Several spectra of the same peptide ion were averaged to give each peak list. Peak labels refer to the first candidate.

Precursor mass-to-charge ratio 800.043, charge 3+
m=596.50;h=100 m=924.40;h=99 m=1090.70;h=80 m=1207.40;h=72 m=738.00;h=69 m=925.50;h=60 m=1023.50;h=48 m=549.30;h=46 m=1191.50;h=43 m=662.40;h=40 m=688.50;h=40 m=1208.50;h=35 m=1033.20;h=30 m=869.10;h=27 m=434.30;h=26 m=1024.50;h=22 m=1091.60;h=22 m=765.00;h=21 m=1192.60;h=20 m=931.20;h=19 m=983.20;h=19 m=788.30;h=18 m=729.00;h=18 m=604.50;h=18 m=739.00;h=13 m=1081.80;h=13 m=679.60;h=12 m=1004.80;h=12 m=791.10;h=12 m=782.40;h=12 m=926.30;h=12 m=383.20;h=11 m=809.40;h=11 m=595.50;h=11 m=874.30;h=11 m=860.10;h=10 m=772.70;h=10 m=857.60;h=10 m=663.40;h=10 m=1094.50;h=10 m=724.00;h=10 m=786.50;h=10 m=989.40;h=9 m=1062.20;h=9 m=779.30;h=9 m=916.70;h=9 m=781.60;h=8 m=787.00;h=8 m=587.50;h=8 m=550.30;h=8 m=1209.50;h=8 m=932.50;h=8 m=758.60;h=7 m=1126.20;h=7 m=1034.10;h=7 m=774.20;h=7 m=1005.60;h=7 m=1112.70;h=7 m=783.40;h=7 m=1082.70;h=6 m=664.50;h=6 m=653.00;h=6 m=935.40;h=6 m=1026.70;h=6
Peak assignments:
434.30,y4
549.30,y5 +D
662.40,y6 +I
809.40,y7 +F
924.40,y8 +D
1023.50,y9 +V
1094.50,y10 +A
1191.50,y11 +P
596.50,y11++
857.60,y16++
931.20,y17++ +M[+15.9949]
1004.80,y18++ +F
1033.20,y19++ +G
1090.70,y20++ +D
1126.20,y21++ +A
935.40,b8
1207.40,b11 +SGQ
604.50,b11++
653.00,b12++ +P
688.50,b13++ +A
738.00,b14++ +V
869.10,b16++ +DF
983.20,b18++ +ID
1026.70,b19++ +S
1062.20,b20++ +A
1112.70,b21++ +T
729.00,b14-H2O++
786.50,b15-H2O++
860.10,b16-H2O++
550.30,y5 M+1
663.40,y6 M+1
1024.50,y9 M+1
1192.60,y11 M+1
1208.50,b11 M+1
Best hit: FADGFM[+15.9949]IHSGQPAVDFIDSATR
Confidence: very strong, 99%
Formula: C106H156N28O34S
Calculated monoisotopic mass: 2397.1059 Da
Share of listed intensity explained: 73%
Bond coverage: 18 of 21
Protein match: Small ribosomal subunit protein uS3 (rps3, O60128)
Protein positions: 154-175
Order not fixed by the main ion series: I7-H8, S9-Q11

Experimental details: Taxon: Schizosaccharomyces pombe. Fragmentation | CID. Expect fragment mass errors of up to 0.5 m/z.